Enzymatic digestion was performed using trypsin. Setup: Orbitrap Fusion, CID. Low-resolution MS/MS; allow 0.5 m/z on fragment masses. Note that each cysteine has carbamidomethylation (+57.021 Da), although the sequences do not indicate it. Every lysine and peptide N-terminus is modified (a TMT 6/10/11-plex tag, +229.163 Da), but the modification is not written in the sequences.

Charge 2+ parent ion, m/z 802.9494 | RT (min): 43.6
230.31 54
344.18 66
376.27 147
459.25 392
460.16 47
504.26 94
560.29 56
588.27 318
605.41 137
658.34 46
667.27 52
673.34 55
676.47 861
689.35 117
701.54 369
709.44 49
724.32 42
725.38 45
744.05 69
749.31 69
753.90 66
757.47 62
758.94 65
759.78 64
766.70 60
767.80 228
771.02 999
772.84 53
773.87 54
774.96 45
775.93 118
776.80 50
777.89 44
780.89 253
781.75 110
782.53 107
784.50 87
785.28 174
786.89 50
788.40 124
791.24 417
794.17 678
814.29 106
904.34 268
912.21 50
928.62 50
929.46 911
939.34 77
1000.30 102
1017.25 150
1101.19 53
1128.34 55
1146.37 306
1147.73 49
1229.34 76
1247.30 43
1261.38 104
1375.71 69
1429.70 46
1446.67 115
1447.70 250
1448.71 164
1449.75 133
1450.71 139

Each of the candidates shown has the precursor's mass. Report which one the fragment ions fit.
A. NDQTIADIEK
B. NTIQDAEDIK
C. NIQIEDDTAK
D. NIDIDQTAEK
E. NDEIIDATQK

E
Series b and y, matched ions: 6 for A, 5 for B, 4 for C, 5 for D and 18 for E.

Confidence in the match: 99%
Ions assigned:
m/z 344.18: b1
m/z 376.27: y1
m/z 459.25: b2
m/z 460.16: b2+i
m/z 504.26: y2
m/z 560.29: a3
m/z 588.27: b3
m/z 605.41: y3
m/z 658.34: y4-H2O
m/z 673.34: a4
m/z 676.47: y4
m/z 701.54: b4
m/z 791.24: y5
m/z 794.17: parent-H2O^2
m/z 814.29: b5
m/z 904.34: y6
m/z 929.46: b6
m/z 1000.30: b7
m/z 1146.37: y8
m/z 1261.38: y9